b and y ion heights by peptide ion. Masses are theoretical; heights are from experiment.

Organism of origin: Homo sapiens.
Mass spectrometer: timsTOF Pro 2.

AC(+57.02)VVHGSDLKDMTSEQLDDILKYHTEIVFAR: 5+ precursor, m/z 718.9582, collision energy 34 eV
232.08 | 46 = b2; 331.14 | 49 = b3
393.22 | 15 = y3; 413.68 | 25 = b8^2
486.77 | 46 = y8^2; 492.29 | 44 = y4
534.27 | 77 = b10^2; 567.27 | 16 = b5
568.30 | 25 = y9^2; 591.78 | 65 = b11^2
605.38 | 100 = y5; 624.29 | 40 = b6
632.35 | 59 = y10^2; 657.30 | 59 = b12^2
688.89 | 56 = y11^2; 707.83 | 25 = b13^2
711.32 | 27 = b7; 734.42 | 29 = y6
745.43 | 28 = y12^2; 751.34 | 33 = b14^2
802.94 | 15 = y13^2; 815.86 | 25 = b15^2
826.35 | 20 = b8; 835.47 | 67 = y7
860.46 | 82 = y14^2; 879.89 | 31 = b16^2
917.00 | 40 = y15^2; 939.44 | 21 = b9
972.53 | 7 = y8; 981.03 | 40 = y16^2
1045.55 | 8 = y17^2; 1051.46 | 14 = b19^2
1067.53 | 35 = b10; 1135.59 | 6 = y9
1164.55 | 15 = b21^2; 1182.56 | 6 = b11
1262.62 | 15 = y21^2; 1376.77 | 21 = y11

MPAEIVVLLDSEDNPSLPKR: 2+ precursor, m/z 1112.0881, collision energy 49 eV
300.14 | 100 = b3; 400.27 | 56 = y3
429.18 | 79 = b4; 641.33 | 19 = b6
697.44 | 96 = y6; 740.40 | 39 = b7
811.48 | 40 = y7; 853.49 | 95 = b8
1142.58 | 49 = y10; 1257.61 | 40 = y11
1370.69 | 18 = y12; 1412.70 | 49 = b13
1483.78 | 46 = y13; 1681.91 | 39 = y15

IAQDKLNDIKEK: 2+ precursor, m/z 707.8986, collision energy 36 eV
313.19 | 42 = b3; 404.25 | 100 = y3
517.33 | 85 = y4; 556.31 | 42 = b5
669.39 | 36 = b6; 746.40 | 58 = y6
859.49 | 20 = y7; 898.46 | 18 = b8
987.58 | 47 = y8; 1102.61 | 36 = y9

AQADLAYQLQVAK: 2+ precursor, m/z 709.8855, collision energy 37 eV
200.10 | 49 = b2; 317.22 | 42 = y3
386.17 | 42 = b4; 445.28 | 45 = y4
499.25 | 89 = b5; 558.36 | 64 = y5
570.29 | 91 = b6; 686.42 | 87 = y6
849.48 | 79 = y7; 920.52 | 21 = y8
1033.60 | 21 = y9; 1148.63 | 45 = y10
1219.67 | 100 = y11

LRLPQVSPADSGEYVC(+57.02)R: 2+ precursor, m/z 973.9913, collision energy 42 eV
383.28 | 49 = b3; 597.28 | 66 = y4
608.39 | 100 = b5; 707.46 | 71 = b6
870.38 | 39 = y7; 1077.61 | 98 = b10
1240.53 | 59 = y11

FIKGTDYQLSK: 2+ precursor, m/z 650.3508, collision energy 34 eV
234.14 | 31 = y2; 261.16 | 52 = b2
347.23 | 32 = y3; 389.25 | 47 = b3
446.28 | 43 = b4; 475.29 | 26 = y4
547.32 | 37 = b5; 638.35 | 100 = y5
662.35 | 41 = b6; 753.38 | 50 = y6
854.43 | 24 = y7; 911.45 | 56 = y8
1039.54 | 66 = y9; 1066.56 | 24 = b9
1152.63 | 10 = y10